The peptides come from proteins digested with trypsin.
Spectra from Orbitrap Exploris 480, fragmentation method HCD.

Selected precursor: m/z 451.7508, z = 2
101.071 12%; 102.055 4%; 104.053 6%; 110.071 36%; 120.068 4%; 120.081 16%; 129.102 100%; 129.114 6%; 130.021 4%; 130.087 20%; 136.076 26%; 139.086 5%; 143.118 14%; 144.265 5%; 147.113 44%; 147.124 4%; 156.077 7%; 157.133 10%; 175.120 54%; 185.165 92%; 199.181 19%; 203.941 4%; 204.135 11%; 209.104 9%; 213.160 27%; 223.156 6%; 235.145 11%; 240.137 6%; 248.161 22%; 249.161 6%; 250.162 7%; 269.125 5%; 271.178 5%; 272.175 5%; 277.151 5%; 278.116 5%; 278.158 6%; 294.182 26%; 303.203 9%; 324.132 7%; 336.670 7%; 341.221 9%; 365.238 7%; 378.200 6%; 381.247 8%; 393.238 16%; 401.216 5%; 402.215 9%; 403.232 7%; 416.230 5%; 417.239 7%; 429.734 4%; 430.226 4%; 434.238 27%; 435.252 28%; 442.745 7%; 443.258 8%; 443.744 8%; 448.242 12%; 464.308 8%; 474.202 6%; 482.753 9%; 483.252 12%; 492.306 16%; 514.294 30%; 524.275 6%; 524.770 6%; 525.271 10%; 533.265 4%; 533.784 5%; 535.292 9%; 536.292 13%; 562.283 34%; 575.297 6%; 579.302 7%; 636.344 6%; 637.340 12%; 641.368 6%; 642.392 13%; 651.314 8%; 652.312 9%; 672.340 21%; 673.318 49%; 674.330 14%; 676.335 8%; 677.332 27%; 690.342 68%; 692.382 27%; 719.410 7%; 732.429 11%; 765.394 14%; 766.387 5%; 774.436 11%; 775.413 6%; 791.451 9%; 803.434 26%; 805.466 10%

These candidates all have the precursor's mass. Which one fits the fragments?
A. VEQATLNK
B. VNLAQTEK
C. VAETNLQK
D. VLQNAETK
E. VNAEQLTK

D.

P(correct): 99%
Peak assignments: 147.11 (y1), 248.16 (y2), 448.24 (y4), 562.28 (y5), 690.34 (y6), 803.43 (y7), 402.22 (y7^2), 213.16 (b2), 341.22 (b3), 129.10 (y1-H2O), 130.09 (y1-NH3), 430.23 (y4-H2O), 673.32 (y6-NH3), 336.67 (y6-H2O^2), 185.17 (a2), 442.75 (parent-H2O^2), 101.07 (immonium Q), 102.06 (immonium E)
Probably co-isolated: RHVVKGDGDTTTTMGVK, 4+, precursor 451.24. Ions: 303.20 (y3), 393.24 (b3), 492.31 (b4), 535.29 (y5), 636.34 (y6)